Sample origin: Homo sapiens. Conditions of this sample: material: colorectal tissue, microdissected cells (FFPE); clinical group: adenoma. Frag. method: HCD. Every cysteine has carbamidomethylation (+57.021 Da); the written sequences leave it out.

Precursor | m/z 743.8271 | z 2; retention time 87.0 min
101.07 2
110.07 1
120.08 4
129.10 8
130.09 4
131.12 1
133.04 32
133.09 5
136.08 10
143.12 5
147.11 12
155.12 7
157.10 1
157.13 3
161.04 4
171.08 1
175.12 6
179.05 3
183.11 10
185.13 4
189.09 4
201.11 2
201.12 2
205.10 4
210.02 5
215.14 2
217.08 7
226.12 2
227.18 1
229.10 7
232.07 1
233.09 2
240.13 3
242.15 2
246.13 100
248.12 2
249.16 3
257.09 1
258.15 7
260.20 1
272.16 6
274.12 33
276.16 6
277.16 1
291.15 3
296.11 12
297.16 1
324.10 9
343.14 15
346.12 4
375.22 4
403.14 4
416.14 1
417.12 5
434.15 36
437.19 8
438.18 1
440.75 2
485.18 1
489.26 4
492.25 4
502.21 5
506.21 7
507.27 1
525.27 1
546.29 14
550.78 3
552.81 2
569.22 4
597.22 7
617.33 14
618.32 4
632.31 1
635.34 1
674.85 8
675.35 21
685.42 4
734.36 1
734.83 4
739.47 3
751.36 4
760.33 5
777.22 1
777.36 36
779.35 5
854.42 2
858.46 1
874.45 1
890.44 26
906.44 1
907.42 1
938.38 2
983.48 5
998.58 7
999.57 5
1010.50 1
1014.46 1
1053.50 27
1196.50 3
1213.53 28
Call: CLCYICAGNVEK (99%)
Modified residues: only the fixed ones
Formula: C61H99N17O20S3
Bond coverage: 10 of 11
Protein: Protein transport protein Sec31A (SEC31A, O94979)
Order not fixed by the main ion series: C1-L2
Peak annotations:
* 246.13 = a2
* 777.36 = y7
* 434.15 = b3
* 274.12 = b2
* 133.04 = a1
* 1213.53 = y10
* 1053.50 = y9
* 890.44 = y8
* 546.29 = y5
* 617.33 = y6
* 147.11 = y1
* 296.11 = int CY-28
* 136.08 = imm(Y)
* 324.10 = int CY
* 129.10 = y1-18
* 437.19 = int LCY
* 597.22 = b4
* 258.15 = y2-18
* 276.16 = y2
* 760.33 = y7-17
* 569.22 = a4
* 130.09 = y1-17
* 375.22 = y3
* 403.14 = int CAGN
* 489.26 = y4
* 734.83 = precursor-18^2
* 249.16 = int YI-28
* 1196.50 = y10-17
* 277.16 = int YI
* 416.14 = b3-18
* 232.07 = int CA